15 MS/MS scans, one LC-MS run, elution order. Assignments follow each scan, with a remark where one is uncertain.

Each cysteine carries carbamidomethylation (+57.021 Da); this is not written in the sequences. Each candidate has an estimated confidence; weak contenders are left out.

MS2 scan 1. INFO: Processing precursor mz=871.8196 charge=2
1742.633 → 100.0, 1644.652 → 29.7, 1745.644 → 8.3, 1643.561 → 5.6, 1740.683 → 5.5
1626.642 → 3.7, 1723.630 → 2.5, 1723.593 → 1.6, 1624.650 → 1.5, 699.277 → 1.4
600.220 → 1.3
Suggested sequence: VPDEEENEES[Phospho]DNEK, probability 0.60; else none of these, probability 0.40
Observed mass: 1741.625 Da
Fragment assignments:
  1643.561 y(13)
  699.277 b(6)
  1742.633 precursor

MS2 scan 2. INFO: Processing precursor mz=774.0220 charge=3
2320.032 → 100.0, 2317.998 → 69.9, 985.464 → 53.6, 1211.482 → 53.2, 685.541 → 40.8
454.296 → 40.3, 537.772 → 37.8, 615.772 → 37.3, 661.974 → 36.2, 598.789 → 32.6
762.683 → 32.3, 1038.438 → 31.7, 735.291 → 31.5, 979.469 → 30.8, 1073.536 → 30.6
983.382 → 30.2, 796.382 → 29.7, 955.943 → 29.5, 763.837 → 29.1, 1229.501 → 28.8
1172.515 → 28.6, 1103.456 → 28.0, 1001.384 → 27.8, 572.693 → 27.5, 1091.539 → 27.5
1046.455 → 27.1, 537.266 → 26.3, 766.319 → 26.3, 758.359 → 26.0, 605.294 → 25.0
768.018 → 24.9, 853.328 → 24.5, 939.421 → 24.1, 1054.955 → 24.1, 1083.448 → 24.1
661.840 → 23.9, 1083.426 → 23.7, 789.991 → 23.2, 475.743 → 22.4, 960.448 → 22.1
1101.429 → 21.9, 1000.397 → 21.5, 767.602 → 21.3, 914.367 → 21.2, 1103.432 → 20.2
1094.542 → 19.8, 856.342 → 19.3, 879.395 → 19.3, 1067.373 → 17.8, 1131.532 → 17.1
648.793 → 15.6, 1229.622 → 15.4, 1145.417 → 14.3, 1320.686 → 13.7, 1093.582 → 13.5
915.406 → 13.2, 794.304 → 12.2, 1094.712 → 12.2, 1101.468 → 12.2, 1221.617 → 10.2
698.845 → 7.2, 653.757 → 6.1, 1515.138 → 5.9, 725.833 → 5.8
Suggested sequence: VLSANHGDPSIQTSGSEQTS[Phospho]PK, probability 0.40; else VLSANHGDPSIQTSGS[Phospho]EQTSPK, probability 0.10; else VLSANHGDPSIQTSGSEQT[Phospho]SPK, probability 0.10; else none of these, probability 0.40
Localization is not certain.
Observed mass: 2319.044 Da
Fragment assignments under the best match:
  856.342 y(7)
  1000.397 y(9)
  1101.429 y(10)
  1229.501 y(11)
  763.837 y(14)(2+)
  1091.539 b(11)
  758.359 y(7)-H3PO4
  1083.426 y(10)-H2O
  1131.532 y(11)-H3PO4
  1211.482 y(11)-H2O
  605.294 b(6)-NH3
  960.448 b(10)-H2O
  1073.536 b(11)-H2O
  537.266 b(11)-H2O(2+)
  768.018 precursor-H2O(3+)
  2320.032 precursor

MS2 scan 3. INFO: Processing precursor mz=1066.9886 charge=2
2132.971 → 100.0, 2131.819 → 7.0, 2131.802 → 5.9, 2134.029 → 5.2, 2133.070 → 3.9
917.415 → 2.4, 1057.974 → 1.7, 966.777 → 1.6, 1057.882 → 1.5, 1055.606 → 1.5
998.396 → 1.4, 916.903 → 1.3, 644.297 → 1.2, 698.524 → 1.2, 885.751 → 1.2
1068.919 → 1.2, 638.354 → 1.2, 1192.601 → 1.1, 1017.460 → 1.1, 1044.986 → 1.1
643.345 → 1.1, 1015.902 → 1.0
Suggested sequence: AQTPPGPSLSGSKS[Phospho]PCPQEK, probability 0.40; else AQTPPGPSLSGS[Phospho]KSPCPQEK, probability 0.05; else AQTPPGPSLS[Phospho]GSKSPCPQEK, probability 0.05; else none of these, probability 0.50
Localization is not certain.
Observed mass: 2131.963 Da
Fragment assignments under the best match:
  916.903 y(17)(2+)
  1057.974 precursor-H2O(2+)
  2132.971 precursor

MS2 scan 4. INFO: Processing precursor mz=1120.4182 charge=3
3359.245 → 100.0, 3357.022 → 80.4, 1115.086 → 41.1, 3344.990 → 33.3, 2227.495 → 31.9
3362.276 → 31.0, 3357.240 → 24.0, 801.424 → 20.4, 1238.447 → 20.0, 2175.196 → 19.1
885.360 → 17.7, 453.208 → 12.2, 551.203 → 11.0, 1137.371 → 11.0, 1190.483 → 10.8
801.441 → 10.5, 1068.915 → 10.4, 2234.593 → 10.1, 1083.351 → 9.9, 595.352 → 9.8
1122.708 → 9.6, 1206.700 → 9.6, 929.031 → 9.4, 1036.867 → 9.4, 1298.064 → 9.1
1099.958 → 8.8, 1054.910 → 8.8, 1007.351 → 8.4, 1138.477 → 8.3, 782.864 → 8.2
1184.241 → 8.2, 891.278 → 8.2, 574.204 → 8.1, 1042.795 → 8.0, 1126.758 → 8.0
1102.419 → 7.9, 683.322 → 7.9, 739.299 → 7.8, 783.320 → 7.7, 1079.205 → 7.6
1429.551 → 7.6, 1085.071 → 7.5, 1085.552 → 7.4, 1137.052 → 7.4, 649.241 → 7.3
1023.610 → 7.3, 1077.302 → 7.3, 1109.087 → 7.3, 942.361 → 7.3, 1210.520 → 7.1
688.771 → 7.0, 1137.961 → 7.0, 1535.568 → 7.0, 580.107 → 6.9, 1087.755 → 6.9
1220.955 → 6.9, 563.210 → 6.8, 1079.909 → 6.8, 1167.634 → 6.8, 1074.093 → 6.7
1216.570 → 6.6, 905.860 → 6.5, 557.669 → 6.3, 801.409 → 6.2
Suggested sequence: SSSGNENDEQDSDNANMSTQS[Phospho]PVSSEEYDR, probability 0.55; else none of these, probability 0.45
Observed mass: 3358.233 Da
Fragment assignments:
  453.208 y(3)
  885.360 y(7)
  688.771 y(11)(2+)
  739.299 y(12)(2+)
  1087.755 precursor-H3PO4(3+)
  3359.245 precursor

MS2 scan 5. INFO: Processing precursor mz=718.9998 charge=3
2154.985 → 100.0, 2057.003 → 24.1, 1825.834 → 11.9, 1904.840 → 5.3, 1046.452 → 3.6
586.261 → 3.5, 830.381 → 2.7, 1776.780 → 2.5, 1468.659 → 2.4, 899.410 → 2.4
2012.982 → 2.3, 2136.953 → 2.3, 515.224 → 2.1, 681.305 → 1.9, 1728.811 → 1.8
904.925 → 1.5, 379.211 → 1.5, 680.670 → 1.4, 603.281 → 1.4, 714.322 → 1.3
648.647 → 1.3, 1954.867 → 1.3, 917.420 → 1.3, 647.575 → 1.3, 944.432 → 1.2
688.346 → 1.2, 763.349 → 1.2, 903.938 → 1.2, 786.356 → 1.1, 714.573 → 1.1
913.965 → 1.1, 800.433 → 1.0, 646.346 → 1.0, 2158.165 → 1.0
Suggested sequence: LHQVVETS[Phospho]HEDLPASQER, probability 0.40; else LHQVVET[Phospho]SHEDLPASQER, probability 0.15; else none of these, probability 0.45
Localization is not certain.
Observed mass: 2153.978 Da
Fragment assignments under the best match:
  800.433 y(7)
  1776.780 y(15)
  1904.840 y(16)
  681.305 y(17)(3+)
  379.211 b(3)
  1468.659 b(12)
  903.938 y(16)-H3PO4(2+)
  944.432 y(16)-NH3(2+)
  917.420 b(16)-H2O(2+)
  2154.985 precursor

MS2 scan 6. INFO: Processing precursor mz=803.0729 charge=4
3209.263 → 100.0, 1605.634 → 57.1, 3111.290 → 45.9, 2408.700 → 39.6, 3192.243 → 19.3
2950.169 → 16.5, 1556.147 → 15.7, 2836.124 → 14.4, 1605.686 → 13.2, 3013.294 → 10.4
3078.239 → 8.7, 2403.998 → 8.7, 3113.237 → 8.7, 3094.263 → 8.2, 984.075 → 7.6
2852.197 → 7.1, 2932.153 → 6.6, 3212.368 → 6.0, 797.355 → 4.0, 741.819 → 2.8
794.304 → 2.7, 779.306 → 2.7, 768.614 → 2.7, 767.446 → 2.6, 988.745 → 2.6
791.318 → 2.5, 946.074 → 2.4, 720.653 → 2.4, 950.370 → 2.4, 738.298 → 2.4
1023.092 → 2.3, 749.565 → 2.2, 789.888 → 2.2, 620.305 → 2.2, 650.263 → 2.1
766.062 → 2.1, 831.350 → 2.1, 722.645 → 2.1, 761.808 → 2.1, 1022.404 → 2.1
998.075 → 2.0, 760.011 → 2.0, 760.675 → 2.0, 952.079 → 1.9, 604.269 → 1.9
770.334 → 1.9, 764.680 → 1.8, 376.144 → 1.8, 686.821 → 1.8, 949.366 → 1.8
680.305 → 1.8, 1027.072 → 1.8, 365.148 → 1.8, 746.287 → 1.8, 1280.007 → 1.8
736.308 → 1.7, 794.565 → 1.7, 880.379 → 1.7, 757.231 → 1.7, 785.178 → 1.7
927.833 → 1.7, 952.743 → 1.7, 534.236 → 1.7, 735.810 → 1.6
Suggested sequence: MQNT[Phospho]DDEERPQLSDDERQQLS[Phospho]EEEK, probability 0.60; else MQNTDDEERPQLS[Phospho]DDERQQLS[Phospho]EEEK, probability 0.30
Localization is not certain.
Protein match: RNA polymerase-associated protein LEO1 (LEO1, Q8WVC0) | Protein's organism: Homo sapiens | Observed mass: 3208.262 Da
Fragment assignments under the best match:
  534.236 y(4)
  735.810 y(11)(2+)
  2836.124 y(22)
  2950.169 y(23)
  984.075 y(23)(3+)
  738.298 y(23)(4+)
  3078.239 y(24)
  927.833 b(15)(2+)
  686.821 y(11)-H3PO4(2+)
  2852.197 y(23)-H3PO4
  2932.153 y(23)-H2O
  3209.263 precursor
  736.308 y(11)(2+) 13C

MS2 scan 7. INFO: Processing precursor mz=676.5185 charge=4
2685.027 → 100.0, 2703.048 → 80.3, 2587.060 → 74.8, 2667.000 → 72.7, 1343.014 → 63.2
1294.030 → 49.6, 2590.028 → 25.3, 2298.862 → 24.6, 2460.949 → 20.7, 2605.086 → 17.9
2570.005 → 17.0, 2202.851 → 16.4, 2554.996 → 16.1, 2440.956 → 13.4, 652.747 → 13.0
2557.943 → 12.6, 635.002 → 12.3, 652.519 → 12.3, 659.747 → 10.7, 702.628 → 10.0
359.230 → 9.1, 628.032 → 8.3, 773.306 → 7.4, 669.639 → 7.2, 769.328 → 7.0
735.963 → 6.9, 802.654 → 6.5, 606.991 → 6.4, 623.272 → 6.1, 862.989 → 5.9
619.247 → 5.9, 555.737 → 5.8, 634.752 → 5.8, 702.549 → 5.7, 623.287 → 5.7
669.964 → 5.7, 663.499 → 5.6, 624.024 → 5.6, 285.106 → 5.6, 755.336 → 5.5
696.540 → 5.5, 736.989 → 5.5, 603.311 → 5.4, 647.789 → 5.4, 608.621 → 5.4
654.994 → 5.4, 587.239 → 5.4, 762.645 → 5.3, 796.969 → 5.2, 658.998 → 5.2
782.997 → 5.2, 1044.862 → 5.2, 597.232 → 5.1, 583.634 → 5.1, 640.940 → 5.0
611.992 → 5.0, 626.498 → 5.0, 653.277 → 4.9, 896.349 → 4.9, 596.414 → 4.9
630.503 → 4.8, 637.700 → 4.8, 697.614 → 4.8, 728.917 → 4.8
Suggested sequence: QNGS[Phospho]NDSDRYS[Phospho]DNEEDSKIELK, probability 0.15; else QNGSNDS[Phospho]DRYS[Phospho]DNEEDSKIELK, probability 0.10; else QNGS[Phospho]NDS[Phospho]DRYSDNEEDSKIELK, probability 0.10; else QNGS[Phospho]NDSDRY[Phospho]SDNEEDSKIELK, probability 0.05; else none of these, probability 0.60
Localization is not certain.
Observed mass: 2702.045 Da
Fragment assignments under the best match:
  359.230 y(6)(2+)
  640.940 y(15)(3+)
  669.964 y(16)(3+)
  2460.949 y(20)
  2557.943 y(21)-NH3
  2703.048 precursor

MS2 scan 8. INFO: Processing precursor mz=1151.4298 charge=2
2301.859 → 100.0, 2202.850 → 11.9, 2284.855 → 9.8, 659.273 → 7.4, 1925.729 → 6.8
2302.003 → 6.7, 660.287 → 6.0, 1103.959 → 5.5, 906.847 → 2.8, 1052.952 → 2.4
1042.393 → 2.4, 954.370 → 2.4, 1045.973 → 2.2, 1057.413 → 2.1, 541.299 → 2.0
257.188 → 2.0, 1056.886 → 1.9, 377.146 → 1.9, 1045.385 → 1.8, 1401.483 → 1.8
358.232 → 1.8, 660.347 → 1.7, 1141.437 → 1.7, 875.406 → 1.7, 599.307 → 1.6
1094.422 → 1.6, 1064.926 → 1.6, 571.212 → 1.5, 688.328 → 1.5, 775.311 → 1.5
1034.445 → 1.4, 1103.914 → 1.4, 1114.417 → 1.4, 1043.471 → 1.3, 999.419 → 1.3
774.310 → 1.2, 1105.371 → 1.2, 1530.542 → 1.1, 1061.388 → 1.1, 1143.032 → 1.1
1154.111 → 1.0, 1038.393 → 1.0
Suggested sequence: RVSADS[Phospho]EEDSDEQDPGQWDG, probability 0.50; else RVS[Phospho]ADSEEDSDEQDPGQWDG, probability 0.25; else RVSADSEEDS[Phospho]DEQDPGQWDG, probability 0.15
Localization is not certain.
Protein match: WASP homolog-associated protein with actin, membranes and microtubules (WHAMM, Q8TF30) | Protein's organism: Homo sapiens | Observed mass: 2300.845 Da
Fragment assignments under the best match:
  377.146 y(3)
  659.273 y(6)
  774.310 y(7)
  954.370 b(8)
  1925.729 b(17)
  1064.926 b(19)-H3PO4(2+)
  2301.859 precursor

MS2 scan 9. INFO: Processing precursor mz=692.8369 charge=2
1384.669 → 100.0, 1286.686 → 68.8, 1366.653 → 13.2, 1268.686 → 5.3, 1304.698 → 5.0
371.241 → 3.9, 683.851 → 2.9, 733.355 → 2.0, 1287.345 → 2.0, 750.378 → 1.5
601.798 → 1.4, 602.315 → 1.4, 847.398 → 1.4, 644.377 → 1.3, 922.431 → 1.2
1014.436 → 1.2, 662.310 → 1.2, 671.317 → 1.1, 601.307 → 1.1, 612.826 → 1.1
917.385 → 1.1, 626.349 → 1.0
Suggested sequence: IRTPS[Phospho]GEFLER, probability 0.90
Matched intensity: 50% | Protein match: FAS-associated factor 1 (FAF1, Q9UNN5) | Protein's organism: Homo sapiens | Observed mass: 1383.659 Da
Fragment assignments:
  750.378 y(6)
  917.385 y(7)
  1014.436 y(8)
  371.241 b(3)
  733.355 y(6)-NH3
  1384.669 precursor

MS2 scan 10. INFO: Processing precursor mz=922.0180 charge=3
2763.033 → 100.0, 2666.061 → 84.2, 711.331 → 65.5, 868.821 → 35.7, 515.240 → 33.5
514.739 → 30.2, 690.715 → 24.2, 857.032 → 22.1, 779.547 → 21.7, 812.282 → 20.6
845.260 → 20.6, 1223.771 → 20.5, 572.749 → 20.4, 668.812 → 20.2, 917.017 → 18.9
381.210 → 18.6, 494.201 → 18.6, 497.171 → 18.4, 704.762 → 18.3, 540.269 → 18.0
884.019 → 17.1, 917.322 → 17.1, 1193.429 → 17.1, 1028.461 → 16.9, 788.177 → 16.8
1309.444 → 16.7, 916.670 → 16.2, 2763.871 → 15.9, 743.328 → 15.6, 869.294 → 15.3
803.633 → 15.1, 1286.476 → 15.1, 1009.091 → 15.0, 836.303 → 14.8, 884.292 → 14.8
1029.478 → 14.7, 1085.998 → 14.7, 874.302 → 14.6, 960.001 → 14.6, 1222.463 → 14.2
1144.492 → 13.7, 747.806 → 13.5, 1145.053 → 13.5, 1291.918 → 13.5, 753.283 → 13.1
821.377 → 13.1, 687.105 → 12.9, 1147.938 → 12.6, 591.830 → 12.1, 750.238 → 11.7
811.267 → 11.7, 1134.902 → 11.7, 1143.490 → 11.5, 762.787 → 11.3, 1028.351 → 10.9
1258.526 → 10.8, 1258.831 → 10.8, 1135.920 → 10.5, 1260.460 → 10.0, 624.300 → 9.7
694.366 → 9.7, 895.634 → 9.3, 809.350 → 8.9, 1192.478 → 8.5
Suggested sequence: NLEHLS[Phospho]S[Phospho]FSSDEDDPGYSQDAYK, probability 0.25; else NLEHLS[Phospho]SFS[Phospho]SDEDDPGYSQDAYK, probability 0.20; else NLEHLS[Phospho]SFSS[Phospho]DEDDPGYSQDAYK, probability 0.20; else NLEHLSS[Phospho]FSS[Phospho]DEDDPGYSQDAYK, probability 0.10; else none of these, probability 0.25
Localization is not certain.
Observed mass: 2763.032 Da
Fragment assignments under the best match:
  381.210 y(3)
  624.300 y(5)
  711.331 y(6)
  1028.461 y(9)
  514.739 y(9)(2+)
  1143.490 y(10)
  1258.526 y(11)
  1135.920 y(19)(2+)
  811.267 b(13)(2+)
  917.322 b(15)(2+)
  1134.902 b(19)(2+)
  1309.444 b(22)(2+)
  704.762 b(12)-H3PO4(2+)
  1260.460 b(22)-H3PO4(2+)
  515.240 y(9)(2+) 13C
  1144.492 y(10) 13C

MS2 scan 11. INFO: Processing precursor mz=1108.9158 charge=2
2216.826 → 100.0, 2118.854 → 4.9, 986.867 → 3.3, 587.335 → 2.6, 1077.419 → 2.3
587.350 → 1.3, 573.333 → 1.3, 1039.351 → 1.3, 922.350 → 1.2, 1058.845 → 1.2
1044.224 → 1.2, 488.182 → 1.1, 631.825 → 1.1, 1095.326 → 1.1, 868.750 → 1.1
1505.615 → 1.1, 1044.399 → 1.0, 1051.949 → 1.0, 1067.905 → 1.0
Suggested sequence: M[Oxidation]PQDGS[Phospho]DDEDEEWPTLEK, probability 0.60; else none of these, probability 0.40
Observed mass: 2215.817 Da
Fragment assignments:
  587.335 y(5)
  1505.615 y(12)
  986.867 y(16)(2+)
  488.182 b(4)
  2216.826 precursor

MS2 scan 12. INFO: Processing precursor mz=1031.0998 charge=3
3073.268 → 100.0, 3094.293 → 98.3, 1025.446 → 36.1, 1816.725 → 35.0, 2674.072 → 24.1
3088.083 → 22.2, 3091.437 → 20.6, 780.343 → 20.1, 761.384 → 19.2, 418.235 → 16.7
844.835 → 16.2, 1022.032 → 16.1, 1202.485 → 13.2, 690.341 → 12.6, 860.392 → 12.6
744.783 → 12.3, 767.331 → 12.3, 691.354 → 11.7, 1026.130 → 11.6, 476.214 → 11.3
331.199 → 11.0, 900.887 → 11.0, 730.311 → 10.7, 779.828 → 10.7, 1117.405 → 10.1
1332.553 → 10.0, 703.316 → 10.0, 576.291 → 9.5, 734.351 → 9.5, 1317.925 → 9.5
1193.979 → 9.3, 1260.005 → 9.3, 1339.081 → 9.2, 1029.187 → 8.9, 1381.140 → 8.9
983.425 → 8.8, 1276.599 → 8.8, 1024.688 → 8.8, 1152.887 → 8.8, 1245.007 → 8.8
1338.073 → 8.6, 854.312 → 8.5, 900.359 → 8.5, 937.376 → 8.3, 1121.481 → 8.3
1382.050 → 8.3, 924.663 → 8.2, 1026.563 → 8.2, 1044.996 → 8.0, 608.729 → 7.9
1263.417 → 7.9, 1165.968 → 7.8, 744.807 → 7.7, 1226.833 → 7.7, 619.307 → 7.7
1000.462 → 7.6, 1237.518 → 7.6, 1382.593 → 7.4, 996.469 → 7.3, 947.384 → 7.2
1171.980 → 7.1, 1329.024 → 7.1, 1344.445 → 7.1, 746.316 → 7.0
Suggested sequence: DIKFDDS[Phospho]DTEQIAEEGDDNLANSASPSK, probability 0.70; else DIKFDDSDT[Phospho]EQIAEEGDDNLANSASPSK, probability 0.20
Localization is not certain.
Protein match: 1-phosphatidylinositol 3-phosphate 5-kinase (PIKFYVE, Q9Y2I7) | Protein's organism: Homo sapiens | Observed mass: 3090.278 Da
Fragment assignments under the best match:
  331.199 y(3)
  418.235 y(4)
  576.291 y(6)
  690.341 y(7)
  761.384 y(8)
  767.331 y(15)(2+)
  619.307 b(5)
  1117.405 b(9)
  779.828 b(13)(2+)
  1816.725 b(15)
  937.376 b(16)(2+)
  1165.968 b(20)(2+)
  2674.072 b(24)
  900.359 b(15)-NH3(2+)
  1329.024 b(24)-NH3(2+)
  1025.446 precursor-NH3(3+)

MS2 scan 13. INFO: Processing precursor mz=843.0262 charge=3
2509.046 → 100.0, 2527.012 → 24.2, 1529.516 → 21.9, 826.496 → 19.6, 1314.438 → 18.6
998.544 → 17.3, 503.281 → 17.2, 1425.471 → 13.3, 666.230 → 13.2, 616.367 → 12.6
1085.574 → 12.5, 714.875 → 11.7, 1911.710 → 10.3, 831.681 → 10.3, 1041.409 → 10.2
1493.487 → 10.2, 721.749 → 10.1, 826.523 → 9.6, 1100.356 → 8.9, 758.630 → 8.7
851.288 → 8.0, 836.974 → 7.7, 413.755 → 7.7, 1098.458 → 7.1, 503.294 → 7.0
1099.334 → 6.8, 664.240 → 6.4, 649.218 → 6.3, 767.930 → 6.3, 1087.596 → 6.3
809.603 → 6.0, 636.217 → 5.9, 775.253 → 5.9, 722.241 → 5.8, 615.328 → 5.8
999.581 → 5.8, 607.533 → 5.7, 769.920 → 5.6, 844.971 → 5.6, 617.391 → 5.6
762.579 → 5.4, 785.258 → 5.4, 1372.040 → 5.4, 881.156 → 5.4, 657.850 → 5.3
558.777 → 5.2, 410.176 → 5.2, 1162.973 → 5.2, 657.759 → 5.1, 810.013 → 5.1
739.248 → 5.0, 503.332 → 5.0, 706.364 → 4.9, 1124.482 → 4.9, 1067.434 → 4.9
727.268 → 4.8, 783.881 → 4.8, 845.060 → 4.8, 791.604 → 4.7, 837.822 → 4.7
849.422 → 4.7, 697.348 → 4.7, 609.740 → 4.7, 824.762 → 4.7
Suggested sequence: HGSGADSDY[Phospho]ENTQSGDPLLGLEGK, probability 0.90
Matched intensity: 37% | Protein match: ARF GTPase-activating protein GIT1 (GIT1, Q9Y2X7) | Protein's organism: Homo sapiens | Observed mass: 2526.057 Da
Fragment assignments:
  503.281 y(5)
  616.367 y(6)
  826.496 y(8)
  413.755 y(8)(2+)
  998.544 y(10)
  1085.574 y(11)
  657.850 y(13)(2+)
  714.875 y(14)(2+)
  410.176 b(5)
  727.268 b(8)
  1099.334 b(10)
  1314.438 b(12)
  721.749 b(13)(2+)
  1529.516 b(14)
  851.288 b(16)(2+)
  1911.710 b(18)
  1041.409 b(20)(2+)
  706.364 y(14)-NH3(2+)
  1425.471 b(13)-NH3
  785.258 b(15)-NH3(2+)

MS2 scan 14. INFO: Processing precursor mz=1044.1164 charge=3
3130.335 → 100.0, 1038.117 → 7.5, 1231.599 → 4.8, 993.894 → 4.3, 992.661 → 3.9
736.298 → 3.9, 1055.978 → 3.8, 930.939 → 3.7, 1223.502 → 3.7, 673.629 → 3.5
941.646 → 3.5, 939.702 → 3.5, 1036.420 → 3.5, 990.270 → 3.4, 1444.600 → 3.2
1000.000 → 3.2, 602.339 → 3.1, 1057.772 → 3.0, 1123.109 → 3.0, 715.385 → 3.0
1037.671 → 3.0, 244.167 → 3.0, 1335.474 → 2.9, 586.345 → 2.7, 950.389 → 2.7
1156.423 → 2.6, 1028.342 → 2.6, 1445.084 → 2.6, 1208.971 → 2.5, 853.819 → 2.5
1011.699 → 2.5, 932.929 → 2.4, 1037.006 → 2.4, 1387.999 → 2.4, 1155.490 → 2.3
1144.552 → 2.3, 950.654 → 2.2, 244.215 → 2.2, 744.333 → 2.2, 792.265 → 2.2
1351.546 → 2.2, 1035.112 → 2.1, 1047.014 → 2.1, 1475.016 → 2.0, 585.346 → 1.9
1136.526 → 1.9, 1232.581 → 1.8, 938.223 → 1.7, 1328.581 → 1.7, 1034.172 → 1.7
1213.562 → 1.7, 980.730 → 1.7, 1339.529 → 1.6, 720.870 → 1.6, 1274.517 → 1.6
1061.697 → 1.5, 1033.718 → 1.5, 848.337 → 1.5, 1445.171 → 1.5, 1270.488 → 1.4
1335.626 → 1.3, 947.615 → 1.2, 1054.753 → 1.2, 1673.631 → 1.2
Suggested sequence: TREEEEDS[Phospho]TIEASDQVSDDTVEMPLPK, probability 0.25; else T[Phospho]REEEEDSTIEASDQVSDDTVEMPLPK, probability 0.20; else TREEEEDST[Phospho]IEASDQVSDDTVEMPLPK, probability 0.10; else none of these, probability 0.45
Localization is not certain.
Observed mass: 3129.327 Da
Fragment assignments under the best match:
  244.167 y(2)
  585.346 y(5)
  1144.552 y(10)
  1231.599 y(11)
  930.939 y(17)(2+)
  1270.488 b(10)
  950.389 b(16)(2+)
  993.894 b(17)(2+)
  1208.971 b(21)(2+)
  1213.562 y(11)-H2O
  720.870 y(13)-H2O(2+)
  1038.117 precursor-H2O(3+)
  3130.335 precursor

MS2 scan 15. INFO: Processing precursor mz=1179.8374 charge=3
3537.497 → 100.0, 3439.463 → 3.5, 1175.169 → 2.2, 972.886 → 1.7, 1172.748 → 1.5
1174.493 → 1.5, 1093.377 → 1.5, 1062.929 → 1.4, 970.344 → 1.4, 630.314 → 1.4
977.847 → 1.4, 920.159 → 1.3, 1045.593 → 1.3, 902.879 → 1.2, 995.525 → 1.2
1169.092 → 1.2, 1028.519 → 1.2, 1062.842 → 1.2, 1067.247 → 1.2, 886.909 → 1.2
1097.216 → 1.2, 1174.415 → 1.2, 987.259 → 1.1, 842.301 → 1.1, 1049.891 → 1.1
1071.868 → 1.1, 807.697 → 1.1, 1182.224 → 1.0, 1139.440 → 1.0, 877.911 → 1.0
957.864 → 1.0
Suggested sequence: unknown
Observed mass: 3536.490 Da

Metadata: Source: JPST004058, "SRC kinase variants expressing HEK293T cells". Biological source: Homo sapiens. The sample: strain: HEK293T; material: cell lysate; extract: TiO2 phosphopeptide enrichment; genotype: GFP only (control). The digest was prepared with trypsin.